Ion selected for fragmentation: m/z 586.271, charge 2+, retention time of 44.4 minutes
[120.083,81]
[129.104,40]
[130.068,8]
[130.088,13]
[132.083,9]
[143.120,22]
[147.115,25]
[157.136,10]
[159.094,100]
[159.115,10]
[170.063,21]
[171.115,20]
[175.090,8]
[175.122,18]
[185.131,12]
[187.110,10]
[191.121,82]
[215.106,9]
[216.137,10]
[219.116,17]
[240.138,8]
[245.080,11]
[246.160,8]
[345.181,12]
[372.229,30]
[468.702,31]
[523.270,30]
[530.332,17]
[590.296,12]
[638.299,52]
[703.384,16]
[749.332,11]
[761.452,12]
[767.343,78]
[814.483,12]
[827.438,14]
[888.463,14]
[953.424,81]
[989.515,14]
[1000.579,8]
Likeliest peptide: AFWEDNYAR (confidence 99%)
Mods: none; Chemical formula: C54H70N14O16; Bonds covered: 6 of 8; Order not fixed by the main ion series: A1-F2, N6-Y7
Peak annotations:
120.08: immonium F
159.09: immonium W
175.12: y1
191.12: a2
219.12: b2
245.08: ED internal
246.16: y2
468.70: y7-17(2+)
523.27: y4
638.30: y5
749.33: y6-18
767.34: y6
953.42: y7

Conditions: The sample: material: bacterial cells; medium: meat simulation medium; time: exponential growth phase. Protease: trypsin. The spectra come from Q Exactive HF-X, and fragmentation was by HCD.